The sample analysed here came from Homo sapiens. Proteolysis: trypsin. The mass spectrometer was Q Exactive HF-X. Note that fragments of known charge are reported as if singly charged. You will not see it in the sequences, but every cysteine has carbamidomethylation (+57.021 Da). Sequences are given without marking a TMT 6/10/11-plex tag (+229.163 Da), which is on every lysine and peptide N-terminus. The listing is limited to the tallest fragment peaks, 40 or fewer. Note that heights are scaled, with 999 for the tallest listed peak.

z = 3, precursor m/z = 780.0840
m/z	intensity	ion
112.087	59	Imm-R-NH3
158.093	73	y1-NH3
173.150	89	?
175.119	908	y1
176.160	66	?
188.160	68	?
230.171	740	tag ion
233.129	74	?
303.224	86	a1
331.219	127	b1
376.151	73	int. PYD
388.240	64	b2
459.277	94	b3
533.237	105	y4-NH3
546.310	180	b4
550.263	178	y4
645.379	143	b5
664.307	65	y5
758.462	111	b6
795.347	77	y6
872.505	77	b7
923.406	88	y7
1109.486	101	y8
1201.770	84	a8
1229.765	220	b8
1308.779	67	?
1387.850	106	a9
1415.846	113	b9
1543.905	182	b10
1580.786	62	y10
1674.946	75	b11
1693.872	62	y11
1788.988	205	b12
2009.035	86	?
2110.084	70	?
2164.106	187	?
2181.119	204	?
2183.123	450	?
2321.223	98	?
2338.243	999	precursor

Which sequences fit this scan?
TGASVLNKWQMNPYDR
How sure: high, 99%

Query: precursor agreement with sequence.
Compared with the calculated m/z (780.0841), the error amounts to -0.2 ppm.

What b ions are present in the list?
b1, b2, b3, b4, b5, b6, b7, b8, b9, b10, b11 and b12.

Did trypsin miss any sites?
Yes, 1; the enzyme did not cut after K8.